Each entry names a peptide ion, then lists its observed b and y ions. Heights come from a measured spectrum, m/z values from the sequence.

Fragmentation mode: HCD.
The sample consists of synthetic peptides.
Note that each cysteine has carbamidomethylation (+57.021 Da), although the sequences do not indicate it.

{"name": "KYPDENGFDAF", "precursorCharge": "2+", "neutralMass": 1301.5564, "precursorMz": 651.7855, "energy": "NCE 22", "peak_list": [[166.086,100,"y1"],[237.123,43,"y2"],[292.166,35,"b2"],[352.150,10,"y3"],[389.218,3,"b3"],[402.680,2,"b7^2"],[476.214,4,"b8^2"],[499.219,2,"y4"],[504.245,6,"b4"],[533.727,45,"b9^2"],[556.240,2,"y5"],[569.246,46,"b10^2"],[633.288,9,"b5"],[670.283,4,"y6"],[747.331,9,"b6"],[799.326,1,"y7"],[804.352,15,"b7"],[914.353,1,"y8"],[951.421,27,"b8"],[1011.405,28,"y9"],[1066.448,80,"b9"],[1137.485,91,"b10"],[1174.469,1,"y10"]]}

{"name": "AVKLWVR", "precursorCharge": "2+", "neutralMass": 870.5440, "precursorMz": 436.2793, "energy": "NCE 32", "peak_list": [[171.113,10,"b2"],[175.119,16,"y1"],[274.187,6,"y2"],[299.208,2,"b3"],[351.227,32,"y5^2"],[400.761,5,"y6^2"],[412.292,7,"b4"],[460.267,55,"y3"],[573.351,100,"y4"],[598.371,1,"b5"],[701.446,80,"y5"],[800.514,3,"y6"]]}

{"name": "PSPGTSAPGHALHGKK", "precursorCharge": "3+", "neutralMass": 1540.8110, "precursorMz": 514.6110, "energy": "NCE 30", "peak_list": [[147.113,11,"y1"],[185.092,36,"b2"],[339.166,5,"b4"],[469.288,4,"y4"],[472.775,14,"y9^2"],[551.809,7,"y11^2"],[582.372,7,"y5"],[602.333,13,"y12^2"],[630.844,21,"y13^2"],[653.409,8,"y6"],[679.370,100,"y14^2"],[722.886,21,"y15^2"],[944.542,18,"y9"]]}

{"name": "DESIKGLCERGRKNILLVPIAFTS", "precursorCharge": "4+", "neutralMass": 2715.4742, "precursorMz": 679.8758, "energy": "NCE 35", "peak_list": [[106.050,7,"y1"],[207.098,46,"y2"],[245.077,10,"b2"],[332.109,11,"b3"],[354.166,4,"y3"],[445.193,1,"b4"],[624.004,8,"b16^3"],[635.340,1,"y6"],[661.698,15,"b17^3"],[694.721,100,"b18^3"],[727.072,76,"b19^3"],[764.767,22,"b20^3"],[788.446,40,"b21^3"],[837.469,5,"b22^3"],[935.502,3,"b16^2"],[960.576,5,"y9"],[992.044,7,"b17^2"],[1041.578,32,"b18^2"],[1146.646,7,"b20^2"],[1182.165,14,"b21^2"]]}

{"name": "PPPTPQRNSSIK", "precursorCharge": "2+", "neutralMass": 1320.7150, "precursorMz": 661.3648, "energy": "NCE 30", "peak_list": [[147.113,4,"y1"],[195.113,7,"b2"],[260.197,1,"y2"],[393.213,3,"b4"],[465.262,2,"y8^2"],[515.786,1,"y9^2"],[531.770,1,"b10^2"],[564.312,24,"y10^2"],[588.312,7,"b11^2"],[612.838,100,"y11^2"],[929.516,8,"y8"],[1030.564,1,"y9"],[1127.617,28,"y10"],[1224.670,5,"y11"]]}

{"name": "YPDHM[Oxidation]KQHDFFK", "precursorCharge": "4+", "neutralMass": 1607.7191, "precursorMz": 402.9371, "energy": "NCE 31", "peak_list": [[147.113,79,"y1"],[261.123,5,"b2"],[294.181,47,"y2"],[347.171,25,"y5^2"],[366.180,4,"y8^3"],[376.150,3,"b3"],[411.201,6,"y6^2"],[411.866,25,"y9^3"],[441.250,43,"y3"],[450.208,16,"y10^3"],[475.248,8,"y7^2"],[482.559,100,"y11^3"],[548.766,14,"y8^2"],[556.277,44,"y4"],[617.295,44,"y9^2"],[674.809,27,"y10^2"],[693.336,44,"y5"],[821.394,16,"y6"],[949.489,11,"y7"],[1096.524,3,"y8"]]}

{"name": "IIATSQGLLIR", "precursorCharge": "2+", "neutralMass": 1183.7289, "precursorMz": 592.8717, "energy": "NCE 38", "peak_list": [[175.119,15,"y1"],[227.175,33,"b2"],[288.203,5,"y2"],[298.213,5,"b3"],[350.229,1,"y6^2"],[399.260,1,"b4"],[401.287,6,"y3"],[514.371,3,"y4"],[571.393,19,"y5"],[671.372,2,"b7"],[699.451,11,"y6"],[784.456,1,"b8"],[786.483,27,"y7"],[887.531,31,"y8"],[958.568,100,"y9"],[1071.652,8,"y10"]]}